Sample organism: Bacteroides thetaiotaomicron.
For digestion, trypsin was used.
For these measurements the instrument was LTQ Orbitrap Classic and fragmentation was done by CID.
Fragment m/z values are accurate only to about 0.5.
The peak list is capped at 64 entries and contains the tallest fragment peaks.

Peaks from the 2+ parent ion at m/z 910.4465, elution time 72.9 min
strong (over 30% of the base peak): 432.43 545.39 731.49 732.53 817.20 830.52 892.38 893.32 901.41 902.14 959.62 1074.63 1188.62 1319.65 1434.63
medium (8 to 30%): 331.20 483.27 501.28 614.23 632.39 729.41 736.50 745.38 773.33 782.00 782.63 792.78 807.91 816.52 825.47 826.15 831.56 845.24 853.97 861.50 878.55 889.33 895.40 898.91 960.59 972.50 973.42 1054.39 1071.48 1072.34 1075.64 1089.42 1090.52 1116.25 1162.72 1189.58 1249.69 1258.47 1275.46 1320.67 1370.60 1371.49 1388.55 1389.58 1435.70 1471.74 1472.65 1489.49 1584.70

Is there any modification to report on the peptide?
No modification to report.

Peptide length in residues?
It contains 16 residues.

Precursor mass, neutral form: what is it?
1818.878 Da, obtained as 2 × (m/z − 1.00728).

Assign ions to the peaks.
y3 331.20
y4 432.43
y5 545.39
y6 731.49
y7 830.52
y8 959.62
y9 1074.63
y10 1188.62
y11 1319.65
y12 1434.63
y13(2+) 782.00
y14(2+) 825.47
y15(2+) 853.97
b5 501.28
b6 632.39
b8 861.50
b10 1089.42
b11 1275.46
b12 1388.55
b5-H2O 483.27
b6-H2O 614.23
b7-NH3 729.41
b9-NH3 973.42
b10-H2O 1071.48
b10-NH3 1072.34
b11-NH3 1258.47
b12-H2O 1370.60
b13-H2O 1471.74
b13-NH3 1472.65
b14-H2O 1584.70
p-H2O(2+) 901.41
y6 M+1 732.53
y7 M+1 831.56
y8 M+1 960.59
y9 M+1 1075.64
b10 M+1 1090.52
y10 M+1 1189.58
y11 M+1 1320.67
b12 M+1 1389.58
y12 M+1 1435.70

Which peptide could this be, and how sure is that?
IGSQDMNDEVWLTLAK [high]

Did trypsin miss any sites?
Zero missed sites.

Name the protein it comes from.
L-asparaginase 2 (DW780_19540, A0A414HGV2), residues 81 to 96; the same sequence is also encoded elsewhere (other genes: 1).

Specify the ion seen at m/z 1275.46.
The ion b11 accounts for m/z 1275.46: the first 11 residues (IGSQDMNDEVW), charge 1+.